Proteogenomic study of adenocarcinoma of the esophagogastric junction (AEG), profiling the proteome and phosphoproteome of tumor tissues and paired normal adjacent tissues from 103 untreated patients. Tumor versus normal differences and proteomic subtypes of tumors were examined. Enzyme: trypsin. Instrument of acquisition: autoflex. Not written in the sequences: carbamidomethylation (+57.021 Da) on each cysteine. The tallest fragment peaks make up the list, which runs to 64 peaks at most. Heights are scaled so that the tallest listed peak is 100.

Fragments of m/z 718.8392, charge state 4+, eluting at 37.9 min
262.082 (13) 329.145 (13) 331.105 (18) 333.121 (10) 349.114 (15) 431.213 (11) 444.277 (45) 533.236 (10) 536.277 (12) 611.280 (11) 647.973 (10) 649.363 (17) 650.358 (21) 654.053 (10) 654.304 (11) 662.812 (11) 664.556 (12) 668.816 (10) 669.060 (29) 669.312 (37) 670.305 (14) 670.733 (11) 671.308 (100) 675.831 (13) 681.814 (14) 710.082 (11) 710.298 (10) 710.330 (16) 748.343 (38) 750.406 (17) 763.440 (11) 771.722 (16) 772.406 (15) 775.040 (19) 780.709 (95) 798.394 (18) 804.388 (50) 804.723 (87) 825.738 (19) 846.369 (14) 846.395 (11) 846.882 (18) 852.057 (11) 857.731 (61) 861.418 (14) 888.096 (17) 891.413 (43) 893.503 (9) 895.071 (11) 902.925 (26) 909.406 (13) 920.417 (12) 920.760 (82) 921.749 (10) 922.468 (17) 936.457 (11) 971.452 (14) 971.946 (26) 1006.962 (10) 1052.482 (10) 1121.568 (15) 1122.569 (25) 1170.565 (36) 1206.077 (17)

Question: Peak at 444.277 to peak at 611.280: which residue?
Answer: The spacing of 167.003 matches serine (S) with phosphorylation, whose residue mass is 166.998.

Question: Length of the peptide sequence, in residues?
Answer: It has 25 residues.

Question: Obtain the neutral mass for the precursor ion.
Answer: M = (m/z − 1.00728) × 4 = 2871.328 Da.

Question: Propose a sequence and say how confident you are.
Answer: ISTCAPSTLHITQNTEQELHS[Phospho]PTVK
Conf.: almost certain, 98%

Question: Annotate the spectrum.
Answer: y4 = 444.277 | y5 = 611.280 | y6 = 748.343 | y7 = 861.418 | y7++ = 431.213 | y15++ = 902.925 | y16++ = 971.452 | y16+++ = 647.973 | y20++ = 1170.565 | y20+++ = 780.709 | y21++ = 1206.077 | y21+++ = 804.388 | y22+++ = 857.731 | y23+++ = 891.413 | y23++++ = 668.816 | y24+++ = 920.417 | b5 = 533.236 | y6-H3PO4 = 650.358 | y7-H3PO4 = 763.440 | y16-H3PO4++ = 922.468 | y20-H3PO4++ = 1121.568 | internal TC = 262.082 | internal STC-H2O = 331.105 | internal TCA = 333.121 | internal STC = 349.114 | internal PSTLH = 536.277 | internal PSTLHI = 649.363 | y21+++ iso1 = 804.723 | y16++ iso1 = 971.946